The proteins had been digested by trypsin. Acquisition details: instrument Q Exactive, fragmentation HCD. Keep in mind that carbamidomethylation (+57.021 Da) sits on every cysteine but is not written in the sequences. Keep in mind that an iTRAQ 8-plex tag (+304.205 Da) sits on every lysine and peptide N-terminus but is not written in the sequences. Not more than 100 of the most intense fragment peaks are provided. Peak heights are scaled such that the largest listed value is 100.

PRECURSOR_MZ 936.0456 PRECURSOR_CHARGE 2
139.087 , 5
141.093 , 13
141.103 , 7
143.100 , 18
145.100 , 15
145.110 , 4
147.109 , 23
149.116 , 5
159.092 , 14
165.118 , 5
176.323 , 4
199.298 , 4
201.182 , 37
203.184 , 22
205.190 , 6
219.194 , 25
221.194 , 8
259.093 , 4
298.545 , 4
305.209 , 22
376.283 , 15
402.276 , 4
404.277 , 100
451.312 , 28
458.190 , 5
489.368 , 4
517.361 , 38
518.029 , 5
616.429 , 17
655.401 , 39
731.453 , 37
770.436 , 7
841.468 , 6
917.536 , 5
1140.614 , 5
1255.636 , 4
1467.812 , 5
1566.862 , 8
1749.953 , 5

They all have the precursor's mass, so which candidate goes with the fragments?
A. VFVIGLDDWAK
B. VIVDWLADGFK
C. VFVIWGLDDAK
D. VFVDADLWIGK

B, that is, VIVDWLADGFK. b and y ions matched: 3 for A, 11 for B, 3 for C and 3 for D.

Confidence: confident
Peak assignments:
ion	m/z
immonium W	159.092
whole tag	305.209
a1	376.283
b1	404.277
y1	451.312
a2	489.368
b2	517.361
b3	616.429
y3	655.401
b4	731.453
y4	770.436
y5	841.468
b5	917.536
y7	1140.614
y8	1255.636
y10	1467.812